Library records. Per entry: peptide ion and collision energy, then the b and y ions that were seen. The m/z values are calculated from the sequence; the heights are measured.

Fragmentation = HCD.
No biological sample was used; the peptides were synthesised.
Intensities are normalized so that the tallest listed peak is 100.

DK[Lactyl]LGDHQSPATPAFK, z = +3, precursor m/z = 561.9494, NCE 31
147.113 24 y1
183.113 1 y3^2
231.639 1 y4^2
282.163 1 y5^2
294.181 7 y2
316.150 18 b2
365.218 2 y3
366.208 6 y7^2
369.674 1 b6^2
409.724 1 y8^2
429.234 3 b3
433.704 1 b7^2
462.271 13 y4
477.220 1 b8^2
542.283 4 y10^2
561.265 100 b10^2
563.319 2 y5
599.796 1 y11^2
611.789 1 b11^2
628.307 8 y12^2
634.356 2 y6
684.849 13 y13^2
731.409 9 y7
738.342 2 b6
784.907 1 y14^2
818.441 7 y8
866.400 1 b7
946.499 2 y9
953.432 1 b8
1121.522 1 b10
1222.570 1 b11
1390.660 1 b13

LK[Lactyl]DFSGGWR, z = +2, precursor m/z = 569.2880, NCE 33
175.119 15 y1
314.207 16 b2
361.198 1 y2
418.220 2 y3
429.234 8 b3
475.241 11 y4
512.746 4 y8^2
562.273 19 y5
709.342 37 y6
824.369 100 y7
1024.485 22 y8

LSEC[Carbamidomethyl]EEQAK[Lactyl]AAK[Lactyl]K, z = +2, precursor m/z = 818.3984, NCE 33
147.113 50 y1
201.123 25 b2
330.166 12 b3
347.229 100 y2
418.266 64 y3
489.303 100 y4
689.419 76 y5
760.456 87 y6
888.515 45 y7
1017.557 78 y8
1146.600 56 y9

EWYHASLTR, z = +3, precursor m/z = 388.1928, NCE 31
138.587 1 y2^2
175.119 19 y1
195.129 3 y3^2
238.645 1 y4^2
276.167 42 y2
316.129 1 b2
342.693 97 y6^2
389.251 39 y3
424.225 57 y7^2
476.283 33 y4
517.264 3 y8^2
547.320 100 y5
616.251 1 b4
684.379 9 y6
847.442 1 y7

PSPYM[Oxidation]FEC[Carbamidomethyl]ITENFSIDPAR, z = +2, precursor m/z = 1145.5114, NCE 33
175.119 58 y1
185.092 8 b2
343.209 100 y3
445.208 4 b4
458.236 11 y4
592.244 4 b5
658.352 13 y6
805.420 8 y7
919.463 12 y8
1048.506 15 y9
1149.553 30 y10
1262.638 14 y11

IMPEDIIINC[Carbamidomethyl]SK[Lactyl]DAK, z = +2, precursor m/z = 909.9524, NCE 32
147.113 60 y1
218.150 100 y2
245.132 67 b2
333.177 50 y3
447.703 18 y7^2
533.293 29 y4
586.254 26 b5
620.325 34 y5
699.338 11 b6
787.890 2 y13^2
925.506 4 b8
1007.483 8 y8
1039.549 6 b9
1120.567 2 y9
1286.612 5 b11
1348.678 6 y11
1477.720 3 y12

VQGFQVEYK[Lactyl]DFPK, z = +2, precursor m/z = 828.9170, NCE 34
147.113 24 y1
228.134 92 b2
244.166 71 y2
285.156 64 b3
391.234 46 y3
432.224 18 b4
506.261 36 y4
560.283 8 b5
706.377 36 y5
869.440 54 y6
951.457 3 b8
998.483 84 y7
1097.551 75 y8
1225.610 42 y9
1372.678 15 y10
1413.668 5 b11
1429.700 100 y11

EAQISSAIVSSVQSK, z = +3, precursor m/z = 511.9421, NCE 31
147.113 41 y1
234.145 10 y2
329.146 8 b3
362.203 19 y3
367.706 3 y7^2
442.230 12 b4
461.272 14 y4
503.282 1 y10^2
529.262 2 b5
548.304 34 y5
616.294 4 b6
635.336 100 y6
667.370 7 y13^2
687.331 24 b7
734.404 55 y7
800.415 11 b8
847.488 3 y8
899.483 6 b9
918.525 1 y9
1005.557 1 y10
1092.589 1 y11

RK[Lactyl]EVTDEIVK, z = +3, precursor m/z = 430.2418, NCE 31
147.113 43 y1
179.116 11 b2^2
180.136 1 y3^2
243.637 25 b3^2
246.181 26 y2
293.171 3 b4^2
302.171 2 y5^2
343.695 23 b5^2
352.695 7 y6^2
357.224 26 b2
359.265 15 y3
465.730 1 b7^2
486.267 100 b3
488.308 20 y4
522.272 1 b8^2
585.336 53 b4
603.335 43 y5
686.383 8 b5
704.383 63 y6
801.410 3 b6
803.451 3 y7
930.453 5 b7
932.494 1 y8
1043.537 2 b8

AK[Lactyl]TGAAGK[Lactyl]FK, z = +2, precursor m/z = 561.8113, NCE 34
147.113 17 y1
272.160 38 b2
294.181 12 y2
373.208 12 b3
494.297 5 y3
526.293 4 y9^2
551.319 16 y4
622.356 17 y5
693.393 9 y6
750.414 41 y7
851.462 100 y8

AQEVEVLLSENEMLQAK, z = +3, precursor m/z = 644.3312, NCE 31
147.113 66 y1
200.103 59 b2
218.150 73 y2
329.146 33 b3
346.208 25 y3
360.191 5 y6^2
417.213 10 y7^2
428.214 28 b4
459.293 50 y4
525.250 14 y9^2
557.257 51 b5
590.333 60 y5
656.325 100 b6
719.376 20 y6
833.419 60 y7
930.475 2 y16^2
962.461 58 y8
1049.493 60 y9
1162.577 15 y10
1275.661 3 y11

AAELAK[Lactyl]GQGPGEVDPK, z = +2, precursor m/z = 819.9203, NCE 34
143.081 36 b2
147.113 12 y1
244.166 100 y2
272.124 62 b3
359.193 14 y3
385.208 27 b4
456.245 18 b5
458.261 8 y4
498.261 2 b10^2
587.304 3 y5
592.301 2 y11^2
656.361 9 b6
713.383 3 b7
741.378 20 y7
798.399 52 y8
841.441 4 b8
898.463 5 b9
926.458 5 y9
983.479 77 y10
1183.595 27 y11
1254.632 20 y12
1367.717 3 y13